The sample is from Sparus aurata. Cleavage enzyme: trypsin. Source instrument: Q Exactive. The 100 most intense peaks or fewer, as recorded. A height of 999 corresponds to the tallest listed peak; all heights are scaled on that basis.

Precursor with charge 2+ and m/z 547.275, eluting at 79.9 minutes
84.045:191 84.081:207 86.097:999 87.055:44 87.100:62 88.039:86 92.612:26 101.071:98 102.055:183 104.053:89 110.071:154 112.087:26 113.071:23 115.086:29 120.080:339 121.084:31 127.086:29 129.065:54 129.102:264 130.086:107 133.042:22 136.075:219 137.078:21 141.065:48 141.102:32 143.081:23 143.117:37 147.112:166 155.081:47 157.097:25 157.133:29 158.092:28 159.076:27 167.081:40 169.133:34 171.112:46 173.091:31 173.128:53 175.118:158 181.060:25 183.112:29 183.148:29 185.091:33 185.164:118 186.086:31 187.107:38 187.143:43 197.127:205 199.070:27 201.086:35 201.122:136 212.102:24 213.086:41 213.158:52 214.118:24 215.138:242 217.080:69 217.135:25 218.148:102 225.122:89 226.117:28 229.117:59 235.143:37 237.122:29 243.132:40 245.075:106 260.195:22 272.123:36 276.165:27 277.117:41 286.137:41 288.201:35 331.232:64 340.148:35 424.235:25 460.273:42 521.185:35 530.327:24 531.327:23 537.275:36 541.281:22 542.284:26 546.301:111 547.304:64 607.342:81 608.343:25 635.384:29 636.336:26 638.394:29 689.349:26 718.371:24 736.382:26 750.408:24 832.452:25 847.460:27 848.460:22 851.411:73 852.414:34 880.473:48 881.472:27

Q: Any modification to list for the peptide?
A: Negative.

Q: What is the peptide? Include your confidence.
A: ELDEFELAK (confidence 0.99)

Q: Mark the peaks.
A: [(84.045, "immonium E-H2O"), (84.081, "immonium K-NH3"), (86.097, "immonium L/I"), (87.100, "immonium L/I M+1"), (88.039, "immonium D"), (102.055, "a1"), (120.080, "immonium F"), (121.084, "immonium F M+1"), (129.102, "y1-H2O"), (130.086, "y1-NH3"), (147.112, "y1"), (201.122, "y2-NH3"), (215.138, "a2"), (218.148, "y2"), (225.122, "b2-H2O"), (243.132, "b2"), (331.232, "y3"), (340.148, "b3-H2O"), (460.273, "y4"), (521.185, "int DEFE"), (607.342, "y5"), (608.343, "y5 M+1"), (718.371, "y6-H2O"), (736.382, "y6"), (851.411, "y7"), (852.414, "y7 M+1")]

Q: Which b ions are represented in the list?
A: b2.

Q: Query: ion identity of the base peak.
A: Ion: immonium L/I. m/z: 86.097. Corresponds to the immonium ion of leucine or isoleucine.